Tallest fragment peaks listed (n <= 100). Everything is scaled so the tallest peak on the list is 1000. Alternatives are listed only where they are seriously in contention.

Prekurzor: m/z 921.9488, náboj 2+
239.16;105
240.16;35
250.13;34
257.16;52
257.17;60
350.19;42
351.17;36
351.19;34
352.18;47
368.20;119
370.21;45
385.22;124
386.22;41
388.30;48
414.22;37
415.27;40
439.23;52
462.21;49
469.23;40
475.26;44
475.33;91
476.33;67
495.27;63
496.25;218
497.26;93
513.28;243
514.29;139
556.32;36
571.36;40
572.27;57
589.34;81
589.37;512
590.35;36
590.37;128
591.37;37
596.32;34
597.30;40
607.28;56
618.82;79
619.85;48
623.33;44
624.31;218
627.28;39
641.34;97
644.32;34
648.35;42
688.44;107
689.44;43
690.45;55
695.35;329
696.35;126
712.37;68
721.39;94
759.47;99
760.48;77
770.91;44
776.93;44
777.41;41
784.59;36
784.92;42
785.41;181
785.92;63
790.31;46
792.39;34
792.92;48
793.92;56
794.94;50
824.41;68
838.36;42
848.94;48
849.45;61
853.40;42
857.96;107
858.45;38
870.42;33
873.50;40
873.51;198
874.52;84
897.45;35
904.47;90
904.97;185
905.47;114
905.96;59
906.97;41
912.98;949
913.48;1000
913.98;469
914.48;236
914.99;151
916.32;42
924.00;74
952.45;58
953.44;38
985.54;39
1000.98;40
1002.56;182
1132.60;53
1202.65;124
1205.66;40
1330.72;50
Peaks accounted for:
239.16 b_2-H2O
257.17 b_2
368.20 b_3-NH3
385.22 b_3
386.22 b_3 M+1
388.30 y_3
475.33 y_4
495.27 b_4-H2O
496.25 b_4-NH3
497.26 b_4-NH3 M+1
513.28 b_4
571.36 y_5-H2O
589.37 y_5
590.35 y_5 M+1
623.33 b_5-H2O
624.31 b_5-NH3
641.34 b_5
688.44 y_6
689.44 y_6 M+1
695.35 b_6-NH3
696.35 b_6-NH3 M+1
712.37 b_6
759.47 y_7
824.41 b_7-NH3
857.96 y_15++
873.51 y_8
874.52 y_8 M+1
912.98 p-H2O++
952.45 b_8-H2O
985.54 y_9-NH3
1002.56 y_9
1202.65 y_11
1330.72 y_12
Proposed sequence: QQQQQAEENAVNSQLK
Certainty: very strong
Modifications: none
Chemical formula: C74H123N25O30
Calculated mass: 1841.8868 Da
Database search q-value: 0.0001
Protein's organism: Saccharomyces cerevisiae
Neutral mass: 1841.883 Da
Order not shown by the fragments: Q14-K16

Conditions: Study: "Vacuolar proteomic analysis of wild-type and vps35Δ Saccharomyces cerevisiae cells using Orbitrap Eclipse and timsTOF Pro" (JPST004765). Taxon: Saccharomyces cerevisiae. Conditions of this sample: strain: BY4741; material: isolated vacuoles; genotype: vps35 deletion; time: stationary phase. The proteins had been digested by trypsin. Fragment masses are of low resolution, good to about 0.5 m/z.